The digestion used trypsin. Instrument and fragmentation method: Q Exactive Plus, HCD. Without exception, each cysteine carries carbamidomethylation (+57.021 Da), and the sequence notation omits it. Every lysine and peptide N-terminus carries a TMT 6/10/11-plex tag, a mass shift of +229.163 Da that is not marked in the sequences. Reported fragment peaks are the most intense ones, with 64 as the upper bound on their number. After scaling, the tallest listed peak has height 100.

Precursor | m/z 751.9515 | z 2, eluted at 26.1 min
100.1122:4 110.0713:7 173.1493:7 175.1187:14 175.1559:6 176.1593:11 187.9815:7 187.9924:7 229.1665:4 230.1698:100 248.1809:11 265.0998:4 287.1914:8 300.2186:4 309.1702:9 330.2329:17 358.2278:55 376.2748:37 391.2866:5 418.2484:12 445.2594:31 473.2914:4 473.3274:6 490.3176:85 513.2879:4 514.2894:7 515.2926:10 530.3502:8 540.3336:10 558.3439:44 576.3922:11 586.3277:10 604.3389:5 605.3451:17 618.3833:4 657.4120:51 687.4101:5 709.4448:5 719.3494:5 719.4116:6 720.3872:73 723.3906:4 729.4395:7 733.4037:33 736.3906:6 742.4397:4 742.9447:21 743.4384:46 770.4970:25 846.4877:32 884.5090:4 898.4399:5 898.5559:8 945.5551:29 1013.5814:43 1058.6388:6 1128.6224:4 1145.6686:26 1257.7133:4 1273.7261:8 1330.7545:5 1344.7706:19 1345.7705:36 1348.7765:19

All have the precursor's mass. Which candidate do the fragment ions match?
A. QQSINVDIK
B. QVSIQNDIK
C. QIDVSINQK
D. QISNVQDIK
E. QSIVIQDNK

E = QSIVIQDNK. Matched ions (b and y): 3 for A, 5 for B, 4 for C, 6 for D and 15 for E.

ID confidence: 99%
Ions assigned: 230.17 [cleaved tag]; 490.32 [y2]; 358.23 [b1]; 657.41 [b4]; 743.44 [p-NH3²⁺]; 558.34 [b3]; 1013.58 [b7]; 376.27 [y1]; 733.40 [y4]; 846.49 [y5]; 445.26 [b2]; 945.56 [y6]; 1145.67 [y8]; 770.50 [b5]; 742.94 [p-H2O²⁺]; 605.35 [y3]; 330.23 [a1]; 540.33 [b3-H2O]; 530.35 [a3]; 898.56 [b6]; 1058.64 [y7]